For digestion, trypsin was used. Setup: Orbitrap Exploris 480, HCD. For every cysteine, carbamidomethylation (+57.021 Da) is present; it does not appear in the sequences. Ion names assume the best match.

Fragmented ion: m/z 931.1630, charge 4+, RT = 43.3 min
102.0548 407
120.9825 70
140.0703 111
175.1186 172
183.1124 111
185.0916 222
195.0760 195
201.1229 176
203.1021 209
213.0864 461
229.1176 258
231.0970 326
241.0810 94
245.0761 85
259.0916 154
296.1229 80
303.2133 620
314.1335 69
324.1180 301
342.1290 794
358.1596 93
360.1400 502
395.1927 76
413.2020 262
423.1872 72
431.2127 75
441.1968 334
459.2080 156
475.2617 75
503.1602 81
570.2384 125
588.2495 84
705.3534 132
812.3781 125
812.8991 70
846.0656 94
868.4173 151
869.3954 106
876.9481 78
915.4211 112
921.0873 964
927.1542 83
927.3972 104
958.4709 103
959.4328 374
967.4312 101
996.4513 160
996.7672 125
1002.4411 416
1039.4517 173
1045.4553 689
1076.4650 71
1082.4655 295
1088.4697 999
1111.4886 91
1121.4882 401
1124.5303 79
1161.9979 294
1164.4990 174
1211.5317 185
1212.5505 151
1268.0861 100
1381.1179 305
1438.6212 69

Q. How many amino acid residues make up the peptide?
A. 30 residues.

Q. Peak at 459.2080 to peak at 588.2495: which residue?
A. A difference of 129.0415 is observed; it matches glutamate (E), residue mass 129.0426.

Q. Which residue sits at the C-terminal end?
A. Arginine (R)

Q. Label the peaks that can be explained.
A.
mz,ion
1088.4697,y26^3
921.0873,y22^3
342.1290,b3-18
1045.4553,y25^3
303.2133,y2
360.1400,b3
213.0864,b2-18
1002.4411,y24^3
102.0548,a1
1121.4882,y27^3
959.4328,y23^3
441.1968,b4-18
231.0970,b2
1381.1179,y22^2
1161.9979,y18^2
229.1176,int. EV
203.1021,a2
1211.5317,y19^2
201.1229,int. VT
1164.4990,y28^3
175.1186,y1
996.4513,y8
459.2080,b4
259.0916,int. EE
868.4173,y7
705.3534,y6
570.2384,b5-18
183.1124,int. VT-18
967.4312,y15^2
1268.0861,y20^2
241.0810,int. EE-18
358.1596,int. EVE
1111.4886,y17^2
245.0761,int. ED
588.2495,b5
503.1602,int. EEED
1124.5303,y9
431.2127,a4
475.2617,y4
1438.6212,y23^2

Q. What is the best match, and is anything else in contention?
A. {"ETEVEEEDPELVTCKHQCQQQQQYTEGDKR": "99%"}